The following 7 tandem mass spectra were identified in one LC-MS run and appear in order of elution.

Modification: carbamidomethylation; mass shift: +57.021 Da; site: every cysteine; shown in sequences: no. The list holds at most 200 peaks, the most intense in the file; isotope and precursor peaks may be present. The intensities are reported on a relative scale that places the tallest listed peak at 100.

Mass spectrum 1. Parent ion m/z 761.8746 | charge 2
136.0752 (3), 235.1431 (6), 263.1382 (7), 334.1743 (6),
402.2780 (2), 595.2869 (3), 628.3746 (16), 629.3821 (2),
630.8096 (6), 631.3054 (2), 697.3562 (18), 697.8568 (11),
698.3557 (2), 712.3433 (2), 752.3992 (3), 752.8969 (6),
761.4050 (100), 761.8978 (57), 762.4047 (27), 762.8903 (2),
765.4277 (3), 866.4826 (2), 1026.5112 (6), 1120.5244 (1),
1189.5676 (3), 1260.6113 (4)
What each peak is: {"628.3746": "y(6)", "765.4277": "y(7) +H", "866.4826": "y(8) +T", "1026.5112": "y(9) +C", "1189.5676": "y(10) +Y", "595.2869": "y(10)++", "1260.6113": "y(11) +A", "630.8096": "y(11)++", "712.3433": "y(12)++ +Y", "263.1382": "b(2) +VY", "334.1743": "b(3) +A", "235.1431": "a(2)", "136.0752": "imm(Y)", "629.3821": "y(6) iso1", "631.3054": "y(11)++ iso1"}
Suggested sequence: VYAYCTHPVLSGR
Certainty: 99%
Modified residues: only the fixed ones | Cleavages seen: 7 of 12 | Protein's organism: Pseudomonas putida

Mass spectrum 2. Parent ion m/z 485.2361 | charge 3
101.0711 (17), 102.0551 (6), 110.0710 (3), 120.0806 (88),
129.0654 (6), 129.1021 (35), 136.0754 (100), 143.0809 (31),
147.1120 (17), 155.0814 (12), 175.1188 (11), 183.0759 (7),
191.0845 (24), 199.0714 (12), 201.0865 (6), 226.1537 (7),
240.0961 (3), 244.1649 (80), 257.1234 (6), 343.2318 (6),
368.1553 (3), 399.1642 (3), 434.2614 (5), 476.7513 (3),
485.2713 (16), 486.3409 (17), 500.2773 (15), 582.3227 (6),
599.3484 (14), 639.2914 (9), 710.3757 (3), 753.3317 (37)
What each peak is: {"147.1120": "y(1) +K", "244.1649": "y(2) +P", "343.2318": "y(3) +V", "599.3484": "y(5) +QQ", "201.0865": "b(2) +EA", "129.1021": "y(1)-H2O", "226.1537": "y(2)-H2O", "582.3227": "y(5)-NH3", "710.3757": "y(6)-NH3", "183.0759": "b(2)-H2O", "102.0551": "a(1)", "257.1234": "internal QQ", "101.0711": "imm(Q)", "120.0806": "imm(F)", "136.0754": "imm(Y)"}
Suggested sequence: EAFSEYQQQVPK
Certainty: 90%
Modified residues: none | Cleavages seen: 5 of 11 | Protein's organism: Pseudomonas putida

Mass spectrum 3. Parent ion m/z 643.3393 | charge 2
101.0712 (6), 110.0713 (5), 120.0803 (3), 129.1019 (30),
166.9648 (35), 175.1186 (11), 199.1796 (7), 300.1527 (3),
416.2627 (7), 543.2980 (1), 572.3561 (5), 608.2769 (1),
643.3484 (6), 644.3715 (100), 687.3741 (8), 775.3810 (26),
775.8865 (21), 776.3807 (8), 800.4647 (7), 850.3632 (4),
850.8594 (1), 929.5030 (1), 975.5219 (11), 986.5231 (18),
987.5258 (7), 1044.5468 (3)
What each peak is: {"175.1186": "y(1) +R", "572.3561": "y(5)", "687.3741": "y(6) +D", "800.4647": "y(7) +I", "929.5030": "y(8) +E", "986.5231": "y(9) +G", "300.1527": "b(3) +ADI", "987.5258": "y(9) iso1"}
Suggested sequence: ADIGEIDANVIR
Certainty: 99%
Modified residues: none | Cleavages seen: 6 of 11 | Protein's organism: Pseudomonas putida

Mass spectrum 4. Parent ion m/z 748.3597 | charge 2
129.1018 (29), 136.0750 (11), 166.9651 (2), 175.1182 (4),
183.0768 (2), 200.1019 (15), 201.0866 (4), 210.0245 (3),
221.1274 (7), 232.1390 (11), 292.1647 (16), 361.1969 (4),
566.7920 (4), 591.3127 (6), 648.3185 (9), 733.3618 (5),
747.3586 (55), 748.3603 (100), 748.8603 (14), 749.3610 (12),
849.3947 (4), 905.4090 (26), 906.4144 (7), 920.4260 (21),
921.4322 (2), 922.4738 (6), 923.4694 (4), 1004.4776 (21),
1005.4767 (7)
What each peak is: {"175.1182": "y(1) +R", "232.1390": "y(2) +G", "733.3618": "y(6)", "905.4090": "y(8) +GD", "1004.4776": "y(9) +V", "566.7920": "y(10)++ +K", "648.3185": "y(11)++ +Y", "201.0866": "b(2) +AE", "591.3127": "b(5) +YKV", "183.0768": "b(2)-H2O", "748.3603": "precursor++", "292.1647": "internal YK", "136.0750": "imm(Y)", "748.8603": "precursor++ iso1", "749.3610": "precursor++ iso2", "906.4144": "y(8) iso1", "1005.4767": "y(9) iso1"}
Suggested sequence: AEYKVGDISWDGR
Certainty: 99%
Modified residues: none | Cleavages seen: 7 of 12 | Protein's organism: Pseudomonas putida

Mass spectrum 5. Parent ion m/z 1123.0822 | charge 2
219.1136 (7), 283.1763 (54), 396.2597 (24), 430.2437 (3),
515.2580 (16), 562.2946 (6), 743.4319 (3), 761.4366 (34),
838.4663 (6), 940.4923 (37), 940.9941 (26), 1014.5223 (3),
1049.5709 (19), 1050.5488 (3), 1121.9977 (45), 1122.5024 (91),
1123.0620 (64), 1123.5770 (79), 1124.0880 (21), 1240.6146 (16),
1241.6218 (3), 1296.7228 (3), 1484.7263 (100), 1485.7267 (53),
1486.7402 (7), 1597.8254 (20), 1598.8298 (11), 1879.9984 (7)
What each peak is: {"562.2946": "y(4)", "1240.6146": "y(10)", "1484.7263": "y(12) +PF", "1597.8254": "y(13) +L", "1879.9984": "y(16) +PGK", "940.4923": "y(16)++", "219.1136": "b(2) +AF", "761.4366": "b(7)", "743.4319": "b(7)-H2O", "283.1763": "internal PGK", "396.2597": "internal PGKL", "430.2437": "internal FPGK", "940.9941": "y(16)++ iso1", "1241.6218": "y(10) iso1", "1485.7267": "y(12) iso1", "1486.7402": "y(12) iso2", "1598.8298": "y(13) iso1"}
Suggested sequence: AFFPGKLPFPVMHVDTQWK
Certainty: 90%
Modified residues: none | Cleavages seen: 6 of 18 | Protein's organism: Pseudomonas putida

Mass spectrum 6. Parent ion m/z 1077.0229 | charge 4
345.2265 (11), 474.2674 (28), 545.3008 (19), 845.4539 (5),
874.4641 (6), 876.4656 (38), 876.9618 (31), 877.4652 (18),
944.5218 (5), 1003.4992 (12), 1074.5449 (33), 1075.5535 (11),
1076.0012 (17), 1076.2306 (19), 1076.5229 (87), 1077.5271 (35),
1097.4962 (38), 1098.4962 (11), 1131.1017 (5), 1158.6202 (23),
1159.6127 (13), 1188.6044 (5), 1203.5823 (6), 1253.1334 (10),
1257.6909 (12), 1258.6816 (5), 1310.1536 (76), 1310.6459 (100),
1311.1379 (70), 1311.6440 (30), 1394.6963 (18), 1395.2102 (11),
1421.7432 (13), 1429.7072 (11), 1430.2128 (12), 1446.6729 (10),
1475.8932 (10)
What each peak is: {"345.2265": "y(3) +VAR", "474.2674": "y(4) +E", "545.3008": "y(5) +A", "874.4641": "y(8) +DTL", "1003.4992": "y(9) +E", "1074.5449": "y(10) +A", "1203.5823": "y(11) +E", "1446.6729": "y(13) +DQ", "1131.1017": "b(21)++", "1188.6044": "b(22)++ +D", "1253.1334": "b(23)++ +E", "1394.6963": "b(26)++ +DPA", "1075.5535": "y(10) iso1"}
Suggested sequence: AEANAGRSFDQVVLGRPVFFVDEDPAADQEAEDTLAEVAR
Certainty: 85%
Other candidates: something else (confidence 15%)
Modified residues: none | Cleavages seen: 12 of 39 | Protein's organism: Pseudomonas putida

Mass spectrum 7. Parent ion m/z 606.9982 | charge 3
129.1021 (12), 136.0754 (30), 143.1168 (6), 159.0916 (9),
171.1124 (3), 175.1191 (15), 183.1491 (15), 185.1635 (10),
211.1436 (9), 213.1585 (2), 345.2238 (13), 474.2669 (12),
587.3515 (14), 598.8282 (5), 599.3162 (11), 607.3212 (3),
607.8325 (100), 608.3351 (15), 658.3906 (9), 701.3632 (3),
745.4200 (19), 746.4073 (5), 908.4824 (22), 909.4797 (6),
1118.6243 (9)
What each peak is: {"175.1191": "y(1) +R", "345.2238": "y(3) +GL", "474.2669": "y(4) +E", "587.3515": "y(5) +I", "658.3906": "y(6) +A", "745.4200": "y(7) +S", "908.4824": "y(8) +Y", "1118.6243": "y(10) +PI", "701.3632": "b(8)", "143.1168": "internal GL-CO", "171.1124": "internal GL", "183.1491": "internal LP-CO", "185.1635": "internal VL-CO", "211.1436": "internal LP", "213.1585": "internal VL", "136.0754": "imm(Y)", "909.4797": "y(8) iso1"}
Suggested sequence: SGMGVGVLPIYSAIEGLR
Certainty: 90%
Modified residues: none | Cleavages seen: 8 of 17 | Protein's organism: Pseudomonas putida

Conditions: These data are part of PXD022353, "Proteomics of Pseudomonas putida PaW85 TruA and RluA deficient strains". Sample origin: Pseudomonas putida KT2440. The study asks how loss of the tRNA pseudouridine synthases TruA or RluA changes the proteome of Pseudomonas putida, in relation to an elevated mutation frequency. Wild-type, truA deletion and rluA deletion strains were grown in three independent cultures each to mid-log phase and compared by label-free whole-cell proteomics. Experimental condition: strain: PaW85 (KT2440 isogenic); material: whole cells; genotype: rluA deletion; medium: M9 glucose + casamino acids; time: mid-log phase. Peptides were generated by digestion with trypsin. What were the spectra measured on? LTQ Orbitrap XL.